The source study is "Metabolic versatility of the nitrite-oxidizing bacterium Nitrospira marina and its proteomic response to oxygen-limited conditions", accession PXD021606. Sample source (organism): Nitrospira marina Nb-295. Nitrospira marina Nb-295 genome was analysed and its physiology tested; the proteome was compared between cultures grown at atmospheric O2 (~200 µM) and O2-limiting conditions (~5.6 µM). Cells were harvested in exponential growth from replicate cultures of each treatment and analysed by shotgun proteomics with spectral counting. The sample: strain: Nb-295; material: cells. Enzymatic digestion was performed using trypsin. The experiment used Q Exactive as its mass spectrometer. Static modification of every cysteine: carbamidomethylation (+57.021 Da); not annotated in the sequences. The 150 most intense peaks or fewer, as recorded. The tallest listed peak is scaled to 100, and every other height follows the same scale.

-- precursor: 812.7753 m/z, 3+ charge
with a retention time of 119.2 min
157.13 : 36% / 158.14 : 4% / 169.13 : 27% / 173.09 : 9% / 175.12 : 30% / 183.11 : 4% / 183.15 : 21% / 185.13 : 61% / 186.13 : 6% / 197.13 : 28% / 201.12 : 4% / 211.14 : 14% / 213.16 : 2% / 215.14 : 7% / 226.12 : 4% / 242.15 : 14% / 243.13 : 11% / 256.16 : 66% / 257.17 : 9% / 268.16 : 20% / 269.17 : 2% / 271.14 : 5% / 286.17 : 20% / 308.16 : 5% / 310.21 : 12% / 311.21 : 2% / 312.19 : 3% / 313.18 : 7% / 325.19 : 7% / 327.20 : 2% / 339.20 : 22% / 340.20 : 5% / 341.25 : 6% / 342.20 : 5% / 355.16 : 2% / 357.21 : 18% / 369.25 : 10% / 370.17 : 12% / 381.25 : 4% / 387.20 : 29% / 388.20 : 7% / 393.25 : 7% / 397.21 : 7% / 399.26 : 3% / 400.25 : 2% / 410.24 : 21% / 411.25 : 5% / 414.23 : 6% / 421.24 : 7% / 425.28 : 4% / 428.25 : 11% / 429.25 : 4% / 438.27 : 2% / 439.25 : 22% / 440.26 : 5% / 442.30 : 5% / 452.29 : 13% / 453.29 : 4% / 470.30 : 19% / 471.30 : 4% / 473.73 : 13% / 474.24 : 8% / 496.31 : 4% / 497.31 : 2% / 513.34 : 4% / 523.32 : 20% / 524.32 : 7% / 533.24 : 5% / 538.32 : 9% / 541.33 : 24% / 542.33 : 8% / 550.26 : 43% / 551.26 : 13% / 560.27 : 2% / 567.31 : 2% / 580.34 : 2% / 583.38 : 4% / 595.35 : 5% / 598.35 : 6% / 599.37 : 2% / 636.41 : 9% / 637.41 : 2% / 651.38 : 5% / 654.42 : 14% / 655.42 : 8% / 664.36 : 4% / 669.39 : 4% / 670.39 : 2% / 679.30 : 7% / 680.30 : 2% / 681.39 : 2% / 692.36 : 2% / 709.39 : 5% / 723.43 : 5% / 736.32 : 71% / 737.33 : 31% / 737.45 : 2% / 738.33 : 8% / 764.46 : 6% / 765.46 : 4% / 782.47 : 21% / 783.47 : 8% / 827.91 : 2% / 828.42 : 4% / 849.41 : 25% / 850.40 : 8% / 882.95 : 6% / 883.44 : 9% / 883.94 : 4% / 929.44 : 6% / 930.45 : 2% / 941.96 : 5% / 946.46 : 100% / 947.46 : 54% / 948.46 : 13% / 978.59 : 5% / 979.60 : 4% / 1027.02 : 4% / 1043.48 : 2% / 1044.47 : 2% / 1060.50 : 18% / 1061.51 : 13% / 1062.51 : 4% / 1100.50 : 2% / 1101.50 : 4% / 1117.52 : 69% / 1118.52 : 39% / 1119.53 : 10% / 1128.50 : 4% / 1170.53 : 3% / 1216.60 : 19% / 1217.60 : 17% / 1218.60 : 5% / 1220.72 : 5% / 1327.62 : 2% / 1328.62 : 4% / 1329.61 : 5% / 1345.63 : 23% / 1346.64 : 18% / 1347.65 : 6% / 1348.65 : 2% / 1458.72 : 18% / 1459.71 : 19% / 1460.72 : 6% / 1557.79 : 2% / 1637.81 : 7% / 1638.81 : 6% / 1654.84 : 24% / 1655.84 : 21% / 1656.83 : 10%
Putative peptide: not identified